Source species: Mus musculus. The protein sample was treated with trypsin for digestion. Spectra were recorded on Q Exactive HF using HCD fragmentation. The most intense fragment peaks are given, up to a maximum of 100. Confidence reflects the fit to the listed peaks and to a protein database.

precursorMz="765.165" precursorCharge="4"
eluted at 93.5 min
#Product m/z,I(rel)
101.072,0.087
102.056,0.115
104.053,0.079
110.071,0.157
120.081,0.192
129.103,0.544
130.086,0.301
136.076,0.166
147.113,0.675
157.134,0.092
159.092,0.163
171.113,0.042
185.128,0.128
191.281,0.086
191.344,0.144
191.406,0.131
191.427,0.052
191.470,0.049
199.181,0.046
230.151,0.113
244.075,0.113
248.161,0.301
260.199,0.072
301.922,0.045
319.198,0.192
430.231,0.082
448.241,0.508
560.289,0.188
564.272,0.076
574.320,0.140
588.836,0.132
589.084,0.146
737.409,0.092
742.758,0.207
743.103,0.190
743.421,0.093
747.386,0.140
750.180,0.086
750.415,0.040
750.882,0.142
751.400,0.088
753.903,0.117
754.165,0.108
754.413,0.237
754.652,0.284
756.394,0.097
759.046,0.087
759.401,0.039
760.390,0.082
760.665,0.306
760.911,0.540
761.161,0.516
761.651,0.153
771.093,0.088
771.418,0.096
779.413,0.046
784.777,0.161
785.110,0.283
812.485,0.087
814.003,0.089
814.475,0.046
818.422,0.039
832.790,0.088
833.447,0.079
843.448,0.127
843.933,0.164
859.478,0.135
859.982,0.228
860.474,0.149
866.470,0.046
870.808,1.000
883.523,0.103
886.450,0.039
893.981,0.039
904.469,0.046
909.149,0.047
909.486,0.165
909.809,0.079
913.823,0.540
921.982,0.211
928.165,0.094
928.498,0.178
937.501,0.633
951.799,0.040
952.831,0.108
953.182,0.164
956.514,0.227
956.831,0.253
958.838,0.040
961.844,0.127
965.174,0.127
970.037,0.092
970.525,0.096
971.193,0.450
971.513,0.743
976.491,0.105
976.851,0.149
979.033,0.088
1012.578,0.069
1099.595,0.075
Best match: IAMGAFDRTRPTVAAGAVGLAQRALDEATK - good
PTMs: none | Chemical formula: C131H221N41O41S | Calculated monoisotopic mass: 3056.6189 Da | Cleavages seen: 11 of 29 | Protein match: Medium-chain specific acyl-CoA dehydrogenase, mitochondrial (Acadm, P45952) | Location: 272-301 | Species: Mus musculus | Neutral mass: 3056.631 Da
Annotated peaks: 147.11 -> y(1), 248.16 -> y(2), 319.20 -> y(3), 448.24 -> y(4), 747.39 -> y(7), 750.42 -> y(15)++, 970.04 -> y(20)++, 784.78 -> y(23)+++, 185.13 -> b(2), 560.29 -> b(10)++, 843.93 -> b(17)++, 921.98 -> b(19)++, 771.09 -> b(23)+++, 870.81 -> b(26)+++, 913.82 -> b(27)+++, 937.50 -> b(28)+++, 971.19 -> b(29)+++, 129.10 -> y(1)-H2O, 130.09 -> y(1)-NH3, 230.15 -> y(2)-H2O, 430.23 -> y(4)-H2O, 886.45 -> y(8)-NH3, 157.13 -> a(2), 760.67 -> p-H2O++++, 760.91 -> p-NH3++++, 171.11 -> internal-VA, 101.07 -> Q immonium, 102.06 -> E immonium, 104.05 -> M immonium, 120.08 -> F immonium, 761.16 -> p-NH3++++ 13C, 785.11 -> y(23)+++ 13C